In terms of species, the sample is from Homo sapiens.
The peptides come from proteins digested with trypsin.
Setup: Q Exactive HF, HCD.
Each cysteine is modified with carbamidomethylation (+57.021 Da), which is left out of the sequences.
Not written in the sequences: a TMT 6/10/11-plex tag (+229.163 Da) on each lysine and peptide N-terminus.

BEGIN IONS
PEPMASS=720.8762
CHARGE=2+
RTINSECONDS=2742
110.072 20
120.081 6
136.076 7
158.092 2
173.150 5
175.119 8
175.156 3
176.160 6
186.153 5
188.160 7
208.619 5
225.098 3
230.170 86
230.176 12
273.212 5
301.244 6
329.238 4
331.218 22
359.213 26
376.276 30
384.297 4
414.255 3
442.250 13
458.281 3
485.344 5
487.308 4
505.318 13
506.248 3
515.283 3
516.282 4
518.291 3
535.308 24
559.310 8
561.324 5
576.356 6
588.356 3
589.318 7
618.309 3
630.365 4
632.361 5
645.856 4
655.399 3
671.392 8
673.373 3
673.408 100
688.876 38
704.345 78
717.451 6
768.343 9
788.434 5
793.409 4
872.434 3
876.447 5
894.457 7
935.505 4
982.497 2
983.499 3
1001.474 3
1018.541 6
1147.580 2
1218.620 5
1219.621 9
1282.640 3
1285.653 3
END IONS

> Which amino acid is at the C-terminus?
Residue: lysine (K).

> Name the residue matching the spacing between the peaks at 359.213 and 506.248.
Observed difference: 147.035. Matching residue: methionine (M) with oxidation. Residue mass: 147.035.

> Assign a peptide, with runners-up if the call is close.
{"EM(ox)FDPAEK": "very strong, 99%"}

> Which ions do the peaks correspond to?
[(120.081, "Imm-F"), (230.170, "tag ion"), (331.218, "a1+"), (359.213, "b1+"), (376.276, "y1+"), (442.250, "b2-CH4SO+"), (487.308, "y2-H2O+"), (505.318, "y2+"), (506.248, "b2+"), (576.356, "y3+"), (589.318, "b3-CH4SO+"), (655.399, "y4-H2O+"), (673.408, "y4+"), (688.876, "parent-CH4SO++"), (704.345, "b4-CH4SO+"), (768.343, "b4+"), (788.434, "y5+"), (872.434, "b6-CH4SO+"), (935.505, "y6+"), (1001.474, "b7-CH4SO+"), (1018.541, "y7-CH4SO+")]